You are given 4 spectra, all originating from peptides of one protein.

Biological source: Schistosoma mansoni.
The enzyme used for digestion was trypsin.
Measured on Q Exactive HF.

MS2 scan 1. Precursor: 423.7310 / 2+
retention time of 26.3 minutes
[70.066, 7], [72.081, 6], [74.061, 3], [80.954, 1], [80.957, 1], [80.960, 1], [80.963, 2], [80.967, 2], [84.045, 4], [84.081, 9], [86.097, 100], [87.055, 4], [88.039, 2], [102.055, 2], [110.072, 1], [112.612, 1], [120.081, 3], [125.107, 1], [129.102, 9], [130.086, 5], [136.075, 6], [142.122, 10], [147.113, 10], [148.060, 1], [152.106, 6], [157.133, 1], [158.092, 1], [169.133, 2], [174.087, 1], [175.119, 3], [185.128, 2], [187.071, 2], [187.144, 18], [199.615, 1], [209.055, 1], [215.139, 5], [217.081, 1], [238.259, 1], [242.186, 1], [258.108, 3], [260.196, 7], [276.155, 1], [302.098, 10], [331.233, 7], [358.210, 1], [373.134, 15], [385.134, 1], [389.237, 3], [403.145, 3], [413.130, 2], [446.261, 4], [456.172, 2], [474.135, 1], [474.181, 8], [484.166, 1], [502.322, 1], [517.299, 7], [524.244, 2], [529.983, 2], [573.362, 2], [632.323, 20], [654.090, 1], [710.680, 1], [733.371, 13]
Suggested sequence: LTDADAIK
Chance of being right: 0.99
Other candidates: none close
Assignments: imm(L/I) at 86.097 | y6 at 632.323 | a2 at 187.144 | DADA internal at 373.134 | y7 at 733.371 | y1 at 147.113 | DAD internal at 302.098 | y1-H2O at 129.102 | imm(K-NH3) at 84.081 | y5 at 517.299 | y2 at 260.196 | y3 at 331.233 | y1-NH3 at 130.086 | b2 at 215.139 | y4 at 446.261 | TDAD internal at 403.145 | imm(T) at 74.061 | ADA internal at 258.108 | DA internal at 187.071 | imm(D) at 88.039 | AI internal at 185.128 | y2-H2O at 242.186 | AI-CO internal at 157.133 | TD internal at 217.081

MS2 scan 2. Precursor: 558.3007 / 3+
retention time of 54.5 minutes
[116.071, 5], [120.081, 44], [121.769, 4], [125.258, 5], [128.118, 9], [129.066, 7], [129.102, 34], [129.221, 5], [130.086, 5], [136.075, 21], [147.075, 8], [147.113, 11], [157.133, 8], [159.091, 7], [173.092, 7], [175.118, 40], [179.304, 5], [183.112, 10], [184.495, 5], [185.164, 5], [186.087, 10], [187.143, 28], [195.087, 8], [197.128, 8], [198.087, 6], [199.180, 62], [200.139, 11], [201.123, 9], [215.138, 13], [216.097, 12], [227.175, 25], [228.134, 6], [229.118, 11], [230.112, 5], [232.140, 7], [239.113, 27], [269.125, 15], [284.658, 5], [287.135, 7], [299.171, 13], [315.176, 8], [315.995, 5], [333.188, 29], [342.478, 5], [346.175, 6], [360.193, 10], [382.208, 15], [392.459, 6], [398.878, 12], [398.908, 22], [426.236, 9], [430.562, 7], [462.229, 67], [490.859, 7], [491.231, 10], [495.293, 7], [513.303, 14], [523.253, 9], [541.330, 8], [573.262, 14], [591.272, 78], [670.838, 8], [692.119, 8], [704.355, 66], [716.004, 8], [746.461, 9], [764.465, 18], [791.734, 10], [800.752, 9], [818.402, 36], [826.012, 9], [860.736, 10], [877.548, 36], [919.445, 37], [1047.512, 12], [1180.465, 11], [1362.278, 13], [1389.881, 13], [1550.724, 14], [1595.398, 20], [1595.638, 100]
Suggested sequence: ILGQTLQTNLEETGR
Chance of being right: 0.99
Other candidates: none close
Assignments: y5 at 591.272 | y4 at 462.229 | y6 at 704.355 | a2 at 199.180 | y1 at 175.118 | y8 at 919.445 | y7 at 818.402 | y3 at 333.188 | b2 at 227.175 | b5 at 513.303 | y5-H2O at 573.262 | LGQ internal at 299.171 | y9 at 1047.512 | y3-H2O at 315.176 | y2 at 232.140 | b5-H2O at 495.293 | y5-H2O++ at 287.135

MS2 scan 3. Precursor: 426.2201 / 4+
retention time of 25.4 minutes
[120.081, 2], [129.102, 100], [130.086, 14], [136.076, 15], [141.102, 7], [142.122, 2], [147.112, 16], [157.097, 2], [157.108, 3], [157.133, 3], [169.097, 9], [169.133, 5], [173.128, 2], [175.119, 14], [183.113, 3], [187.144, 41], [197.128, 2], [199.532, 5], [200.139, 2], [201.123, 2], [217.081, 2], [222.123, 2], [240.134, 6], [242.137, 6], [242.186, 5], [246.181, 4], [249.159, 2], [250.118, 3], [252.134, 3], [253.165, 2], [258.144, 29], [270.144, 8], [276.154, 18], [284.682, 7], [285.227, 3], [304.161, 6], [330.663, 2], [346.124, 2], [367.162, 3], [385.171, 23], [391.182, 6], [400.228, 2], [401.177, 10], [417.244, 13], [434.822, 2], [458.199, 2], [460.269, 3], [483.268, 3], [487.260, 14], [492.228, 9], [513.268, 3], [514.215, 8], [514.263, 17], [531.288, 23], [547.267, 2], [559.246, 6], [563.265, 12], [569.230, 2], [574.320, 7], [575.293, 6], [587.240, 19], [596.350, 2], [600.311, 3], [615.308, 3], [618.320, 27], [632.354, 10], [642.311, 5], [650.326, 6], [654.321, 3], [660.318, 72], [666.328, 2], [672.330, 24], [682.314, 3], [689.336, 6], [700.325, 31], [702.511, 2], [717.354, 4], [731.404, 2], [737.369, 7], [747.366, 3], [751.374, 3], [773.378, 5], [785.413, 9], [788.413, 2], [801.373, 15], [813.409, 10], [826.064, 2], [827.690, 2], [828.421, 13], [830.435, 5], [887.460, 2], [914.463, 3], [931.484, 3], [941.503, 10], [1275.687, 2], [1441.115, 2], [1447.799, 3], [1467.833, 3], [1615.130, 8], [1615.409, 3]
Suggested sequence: TIREDGELKPATDEK
Chance of being right: 0.99
Other candidates: none close
Assignments: y1-H2O at 129.102 | y6 at 660.318 | a2 at 187.144 | y2-H2O at 258.144 | b6 at 672.330 | PATD internal at 385.171 | y2 at 276.154 | IRED internal at 514.263 | y1 at 147.112 | b7 at 801.373 | y1-NH3 at 130.086 | y5 at 563.265 | RED internal at 401.177 | y4 at 492.228 | PATDE internal at 514.215 | PAT internal at 270.144 | y3 at 391.182 | y6-H2O at 642.311 | a7 at 773.378 | b5 at 615.308 | b6-H2O at 654.321 | b8 at 914.463 | PAT-H2O internal at 252.134 | b9-NH3++ at 513.268 | REDG internal at 458.199 | TDE internal at 346.124 | y7 at 788.413 | y6++ at 330.663 | b2-H2O at 197.128
Looks chimeric with: RKDM[Oxidation]LSNLER, charge 3, m/z 426.56; its peaks: y1 at 175.119 | y2 at 304.161 | b3 at 400.228 | y3 at 417.244 | y4 at 531.288 | b4 at 547.267 | y5 at 618.320 | y6 at 731.404

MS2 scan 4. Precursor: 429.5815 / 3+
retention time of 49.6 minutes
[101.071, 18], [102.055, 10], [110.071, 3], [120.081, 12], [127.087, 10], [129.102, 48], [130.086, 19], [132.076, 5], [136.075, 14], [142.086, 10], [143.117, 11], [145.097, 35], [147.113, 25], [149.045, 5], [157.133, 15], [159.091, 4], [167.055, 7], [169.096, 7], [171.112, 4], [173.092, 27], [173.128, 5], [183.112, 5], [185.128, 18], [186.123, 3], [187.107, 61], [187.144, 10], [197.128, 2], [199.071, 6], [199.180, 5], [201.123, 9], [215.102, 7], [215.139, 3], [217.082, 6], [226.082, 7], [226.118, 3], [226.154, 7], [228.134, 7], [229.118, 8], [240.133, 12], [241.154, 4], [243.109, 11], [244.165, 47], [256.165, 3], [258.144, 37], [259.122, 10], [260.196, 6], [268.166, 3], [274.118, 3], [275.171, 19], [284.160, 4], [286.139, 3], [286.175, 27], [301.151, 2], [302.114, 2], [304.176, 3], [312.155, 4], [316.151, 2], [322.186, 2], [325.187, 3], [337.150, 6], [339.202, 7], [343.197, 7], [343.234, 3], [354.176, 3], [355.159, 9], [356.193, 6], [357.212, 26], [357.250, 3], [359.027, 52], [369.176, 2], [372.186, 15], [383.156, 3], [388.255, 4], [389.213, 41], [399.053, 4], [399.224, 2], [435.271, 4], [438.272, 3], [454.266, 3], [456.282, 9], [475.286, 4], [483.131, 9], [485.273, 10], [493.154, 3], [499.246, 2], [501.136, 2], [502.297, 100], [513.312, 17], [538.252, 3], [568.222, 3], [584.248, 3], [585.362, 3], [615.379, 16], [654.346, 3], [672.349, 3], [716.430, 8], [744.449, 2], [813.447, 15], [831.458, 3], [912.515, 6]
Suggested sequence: TAIAVDTIINQK
Chance of being right: 0.99
Other candidates: none close
Assignments: y4 at 502.297 | VD-CO internal at 187.107 | y1-H2O at 129.102 | y3 at 389.213 | y2-NH3 at 258.144 | a2 at 145.097 | b3 at 286.175 | b2 at 173.092 | b4 at 357.212 | y1 at 147.113 | y2 at 275.171 | y1-NH3 at 130.086 | AI internal at 185.128 | imm(Q) at 101.071 | y5 at 615.379 | y3-NH3 at 372.186 | y7-H2O at 813.447 | AI-CO internal at 157.133 | AV-CO internal at 143.117 | NQ internal at 243.109 | TI-CO internal at 187.144 | y4-NH3 at 485.273 | b5 at 456.282 | y6 at 716.430 | IN internal at 228.134 | b4-H2O at 339.202 | VD internal at 215.102 | y8-H2O at 912.515 | INQ internal at 356.193 | DT-H2O internal at 199.071 | DT internal at 217.082 | AV internal at 171.112 | AVD internal at 286.139 | b7-H2O at 654.346 | TI internal at 215.139 | b5-H2O at 438.272 | b3-H2O at 268.166 | b7 at 672.349 | AIA internal at 256.165 | y7 at 831.458 | IAVD internal at 399.224 | TI-H2O internal at 197.128 | VDT internal at 316.151

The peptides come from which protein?
ATP synthase subunit alpha (G4VLJ0).

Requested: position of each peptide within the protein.
ILGQTLQTNLEETGR (51-65), TAIAVDTIINQK (211-222), LTDADAIK (255-262), TIREDGELKPATDEK (517-531).

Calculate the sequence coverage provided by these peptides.
The peptides include 50 of the 547 residues of the protein (9%).